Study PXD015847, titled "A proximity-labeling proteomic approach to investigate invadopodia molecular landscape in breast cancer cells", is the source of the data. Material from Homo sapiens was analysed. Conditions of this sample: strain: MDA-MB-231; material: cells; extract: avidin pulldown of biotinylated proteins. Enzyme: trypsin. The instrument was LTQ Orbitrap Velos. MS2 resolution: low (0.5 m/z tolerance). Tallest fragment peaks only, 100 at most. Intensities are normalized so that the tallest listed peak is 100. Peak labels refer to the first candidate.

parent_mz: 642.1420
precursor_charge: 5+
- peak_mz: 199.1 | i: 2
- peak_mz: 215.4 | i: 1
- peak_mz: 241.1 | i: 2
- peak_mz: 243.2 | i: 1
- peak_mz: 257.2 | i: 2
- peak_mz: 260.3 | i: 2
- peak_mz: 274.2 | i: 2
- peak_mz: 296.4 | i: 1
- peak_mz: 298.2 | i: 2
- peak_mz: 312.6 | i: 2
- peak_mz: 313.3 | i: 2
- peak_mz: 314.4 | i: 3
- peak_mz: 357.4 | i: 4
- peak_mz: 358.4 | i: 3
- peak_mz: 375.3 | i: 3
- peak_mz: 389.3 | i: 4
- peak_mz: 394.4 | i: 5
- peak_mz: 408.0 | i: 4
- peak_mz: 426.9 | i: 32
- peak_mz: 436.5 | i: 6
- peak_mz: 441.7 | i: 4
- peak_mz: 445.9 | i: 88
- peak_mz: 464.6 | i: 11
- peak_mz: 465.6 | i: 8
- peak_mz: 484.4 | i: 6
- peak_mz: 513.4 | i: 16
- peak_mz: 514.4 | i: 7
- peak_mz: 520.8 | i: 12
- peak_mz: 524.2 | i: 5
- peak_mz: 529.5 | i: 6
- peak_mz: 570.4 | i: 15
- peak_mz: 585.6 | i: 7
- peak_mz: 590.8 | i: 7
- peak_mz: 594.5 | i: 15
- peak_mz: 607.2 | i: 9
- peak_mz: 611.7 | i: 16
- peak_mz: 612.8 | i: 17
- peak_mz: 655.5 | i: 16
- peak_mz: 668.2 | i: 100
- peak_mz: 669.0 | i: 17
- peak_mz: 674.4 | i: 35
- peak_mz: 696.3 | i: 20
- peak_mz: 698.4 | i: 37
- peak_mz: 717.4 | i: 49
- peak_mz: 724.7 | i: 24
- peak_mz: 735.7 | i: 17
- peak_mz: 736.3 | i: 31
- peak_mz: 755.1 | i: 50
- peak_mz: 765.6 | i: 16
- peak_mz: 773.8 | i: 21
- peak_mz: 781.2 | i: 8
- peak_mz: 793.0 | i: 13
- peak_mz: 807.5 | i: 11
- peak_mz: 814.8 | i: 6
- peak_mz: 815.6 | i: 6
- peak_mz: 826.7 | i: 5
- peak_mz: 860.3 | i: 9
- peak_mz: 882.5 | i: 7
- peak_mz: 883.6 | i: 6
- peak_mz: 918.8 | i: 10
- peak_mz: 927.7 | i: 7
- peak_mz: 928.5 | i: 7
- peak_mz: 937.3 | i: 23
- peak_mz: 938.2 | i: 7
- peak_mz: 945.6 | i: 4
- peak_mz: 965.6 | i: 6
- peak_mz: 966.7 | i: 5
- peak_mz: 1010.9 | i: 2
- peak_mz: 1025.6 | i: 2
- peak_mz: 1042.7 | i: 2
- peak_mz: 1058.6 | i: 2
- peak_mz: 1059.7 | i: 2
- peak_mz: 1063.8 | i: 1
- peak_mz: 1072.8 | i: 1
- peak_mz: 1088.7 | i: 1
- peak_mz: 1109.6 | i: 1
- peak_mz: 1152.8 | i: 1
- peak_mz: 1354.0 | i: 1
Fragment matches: 513.4 [y(4)]; 724.7 [y(12)^2]; 781.2 [y(13)^2 +I]; 918.8 [y(15)^2 +DC[Carbamidomethyl]]; 612.8 [y(15)^3]; 674.4 [y(17)^3 +AL]; 717.4 [y(18)^3 +E]; 755.1 [y(19)^3 +L]; 945.6 [b(10)]; 1058.6 [b(11) +L]; 594.5 [b(12)^2 +E]; 937.3 [b(18)^2]; 668.2 [y(11)^2 or y(17)-18^3]
Best match: KDGNASGTTLLEALDC[Carbamidomethyl]ILPPTRPTD[Carbamidomethyl]KPLR
Assignment confidence: unlikely
Other candidates: KDGNASGTTLLEALDC[Carbamidomethyl]ILPPTRPTDK[Carbamidomethyl]PLR (unlikely)
Positional isomers that this scan does not fully resolve.